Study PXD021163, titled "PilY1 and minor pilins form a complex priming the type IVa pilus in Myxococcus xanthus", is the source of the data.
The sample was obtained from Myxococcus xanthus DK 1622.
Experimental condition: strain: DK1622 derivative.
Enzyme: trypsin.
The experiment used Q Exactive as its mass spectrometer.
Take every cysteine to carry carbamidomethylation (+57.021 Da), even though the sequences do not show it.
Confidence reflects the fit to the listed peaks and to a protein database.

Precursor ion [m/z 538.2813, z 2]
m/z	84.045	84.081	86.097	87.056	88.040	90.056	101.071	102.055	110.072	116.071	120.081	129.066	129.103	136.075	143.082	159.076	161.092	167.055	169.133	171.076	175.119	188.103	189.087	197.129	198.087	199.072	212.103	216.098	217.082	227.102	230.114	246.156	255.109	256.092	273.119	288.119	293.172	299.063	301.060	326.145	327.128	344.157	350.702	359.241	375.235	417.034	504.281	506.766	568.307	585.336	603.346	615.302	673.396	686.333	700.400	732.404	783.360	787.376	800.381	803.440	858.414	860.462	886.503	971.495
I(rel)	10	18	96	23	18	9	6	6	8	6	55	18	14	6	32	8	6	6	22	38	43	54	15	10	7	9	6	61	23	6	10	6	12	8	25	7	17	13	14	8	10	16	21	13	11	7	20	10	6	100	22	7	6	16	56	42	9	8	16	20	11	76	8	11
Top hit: NTGAFPEIAR (confidence 0.99)
Modifications: none
Formula: C47H74N14O15
Theoretical neutral mass: 1074.5458 Da
Bond coverage: 7 of 9
Source protein: Lipoprotein (MXAN_5848, Q1D038)
Protein positions: 130-139
Taxon: Myxococcus xanthus
Order taken from the database: N1-T2, P6-E7
What each peak is: imm(E-H2O) (84.045); imm(L/I) (86.097); a1 (87.056); int(GA-CO) (101.071); imm(E) (102.055); imm(F) (120.081); int(GA) (129.066); int(TG) (159.076); y1 (175.119); a2 (188.103); b2-H2O (198.087); b2-NH3 (199.072); int(TGA-H2O) (212.103); b2 (216.098); int(PE) (227.102); int(TGA) (230.114); y2 (246.156); b3-H2O (255.109); b3-NH3 (256.092); b3 (273.119); y5++ (293.172); b4-H2O (326.145); b4-NH3 (327.128); b4 (344.157); y3 (359.241); y5-NH3 (568.307); y5 (585.336); y6 (732.404); y7 (803.440); y8 (860.462)